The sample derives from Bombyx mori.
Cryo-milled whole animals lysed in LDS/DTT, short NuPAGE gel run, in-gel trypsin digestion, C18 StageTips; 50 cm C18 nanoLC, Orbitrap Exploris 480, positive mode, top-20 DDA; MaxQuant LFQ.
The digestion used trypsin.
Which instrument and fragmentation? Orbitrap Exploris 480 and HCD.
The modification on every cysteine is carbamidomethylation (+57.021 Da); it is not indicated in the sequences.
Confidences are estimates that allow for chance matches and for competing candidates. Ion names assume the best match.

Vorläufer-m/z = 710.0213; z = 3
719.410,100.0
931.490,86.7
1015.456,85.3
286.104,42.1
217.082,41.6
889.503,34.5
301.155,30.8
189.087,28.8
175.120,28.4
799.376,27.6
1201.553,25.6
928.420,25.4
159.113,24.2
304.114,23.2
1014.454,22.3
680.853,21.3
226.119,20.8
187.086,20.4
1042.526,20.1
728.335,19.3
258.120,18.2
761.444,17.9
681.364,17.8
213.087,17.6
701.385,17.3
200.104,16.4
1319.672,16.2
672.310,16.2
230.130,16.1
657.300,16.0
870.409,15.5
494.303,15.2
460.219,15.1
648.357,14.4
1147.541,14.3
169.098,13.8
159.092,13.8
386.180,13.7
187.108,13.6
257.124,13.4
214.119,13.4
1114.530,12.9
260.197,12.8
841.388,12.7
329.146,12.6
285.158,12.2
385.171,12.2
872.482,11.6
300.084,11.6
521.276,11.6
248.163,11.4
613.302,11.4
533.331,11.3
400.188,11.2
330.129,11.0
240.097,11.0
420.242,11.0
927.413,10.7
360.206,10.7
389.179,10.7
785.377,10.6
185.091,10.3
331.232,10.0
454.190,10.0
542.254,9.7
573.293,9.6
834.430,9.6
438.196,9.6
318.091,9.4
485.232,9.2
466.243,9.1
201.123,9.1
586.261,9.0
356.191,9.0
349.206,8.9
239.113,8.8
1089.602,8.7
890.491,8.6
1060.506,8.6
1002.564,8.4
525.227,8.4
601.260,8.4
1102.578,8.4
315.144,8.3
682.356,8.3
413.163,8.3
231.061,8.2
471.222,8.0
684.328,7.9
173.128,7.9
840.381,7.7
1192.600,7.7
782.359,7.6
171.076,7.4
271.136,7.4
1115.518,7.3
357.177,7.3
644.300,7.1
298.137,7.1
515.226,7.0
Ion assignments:
159.092: imm(W)
214.119: int(AAA)
230.130: a2+
258.120: b2+
260.197: y2+
285.158: int(AAAA)
329.146: int(QEA)
331.232: y3+
360.206: y6++
386.180: b3+
389.179: int(PQY)
438.196: int(QPDP)
460.219: int(PQYA)
466.243: y8++
494.303: y4+
515.226: b4+
521.276: y9-H2O++
586.261: b5+
601.260: int(PDPQY)
657.300: b6+
719.410: y6+
728.335: b7+
782.359: b8-NH3+
799.376: b8+
834.430: y7+
870.409: b9+
931.490: y8+
1042.526: y9-NH3+
Proposed sequence: AWQEAAAAAAQQPDPQYALK
Conf.: 99%
Other possibilities: none found
Molecular formula: C95H142N26O30
Bonds covered: 14 of 19
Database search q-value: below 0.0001
Protein match: Putative cuticle protein (BmorCPR148, C0H6Z0)
Protein positions: 185-204
Organism: Bombyx mori
Residues whose order the peaks leave open: A1-W2, A10-Q12, P15-Q16, L19-K20
Another precursor seems to contribute: SESVSSMCNFLR (2+), giving y1+ 175.120, b2+ 217.082, b3+ 304.114, y6+ 840.381, y7+ 927.413, y8+ 1014.454